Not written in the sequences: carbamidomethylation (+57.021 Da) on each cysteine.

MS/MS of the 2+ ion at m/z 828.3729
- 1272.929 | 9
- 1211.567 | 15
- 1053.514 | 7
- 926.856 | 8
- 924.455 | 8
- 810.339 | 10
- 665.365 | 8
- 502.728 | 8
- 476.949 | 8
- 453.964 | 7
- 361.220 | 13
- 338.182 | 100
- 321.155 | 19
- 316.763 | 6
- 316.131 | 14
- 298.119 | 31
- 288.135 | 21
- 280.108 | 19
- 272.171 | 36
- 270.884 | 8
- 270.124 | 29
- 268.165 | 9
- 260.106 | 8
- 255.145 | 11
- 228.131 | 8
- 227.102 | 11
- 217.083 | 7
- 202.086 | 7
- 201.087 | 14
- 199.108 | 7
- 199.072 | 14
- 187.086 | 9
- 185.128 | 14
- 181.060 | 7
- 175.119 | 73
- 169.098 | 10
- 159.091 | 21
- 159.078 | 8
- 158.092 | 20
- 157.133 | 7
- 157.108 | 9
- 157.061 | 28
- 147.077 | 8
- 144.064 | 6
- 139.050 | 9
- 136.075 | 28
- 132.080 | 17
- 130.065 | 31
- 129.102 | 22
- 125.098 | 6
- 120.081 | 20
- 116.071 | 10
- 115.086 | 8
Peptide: EWESAEMQVLDYR
ID confidence: 0.99
Chemical formula: C72H106N18O25S; Precursor mass error: +0.9 ppm; Matched intensity: 50%; Backbone bonds with an ion: 7 of 12; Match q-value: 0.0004; Protein: Uncharacterized protein (CHLRE_09g392282v5, A0A2K3DE97); Protein positions: 1073-1085; Neutral mass: 1654.731 Da; Order not fixed by the main ion series: E1-W2, S4-A5, M7-Q8, V9-D11
Fragment matches: 136.075 -> imm. Y; 157.108 -> y1-H2O; 158.092 -> y1-NH3; 159.078 -> SA internal; 159.091 -> imm. W; 175.119 -> y1; 199.072 -> ES-H2O internal; 201.087 -> AE internal; 217.083 -> ES internal; 260.106 -> MQ internal; 288.135 -> a2; 298.119 -> b2-H2O; 316.131 -> b2; 321.155 -> y2-NH3; 338.182 -> y2; 665.365 -> y5; 924.455 -> y7; 1053.514 -> y8; 1211.567 -> y10

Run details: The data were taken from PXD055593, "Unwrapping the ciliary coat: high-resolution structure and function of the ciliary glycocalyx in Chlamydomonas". Biological source: Chlamydomonas reinhardtii. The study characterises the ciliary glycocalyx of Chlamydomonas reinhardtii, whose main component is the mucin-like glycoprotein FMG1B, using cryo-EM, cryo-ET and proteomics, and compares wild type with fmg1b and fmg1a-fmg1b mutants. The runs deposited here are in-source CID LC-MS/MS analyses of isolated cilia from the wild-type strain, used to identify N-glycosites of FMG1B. Sample details: strain: M32; genotype: wild type; material: isolated cilia. The digesting enzyme was trypsin. Which instrument and fragmentation? Q Exactive HF and HCD.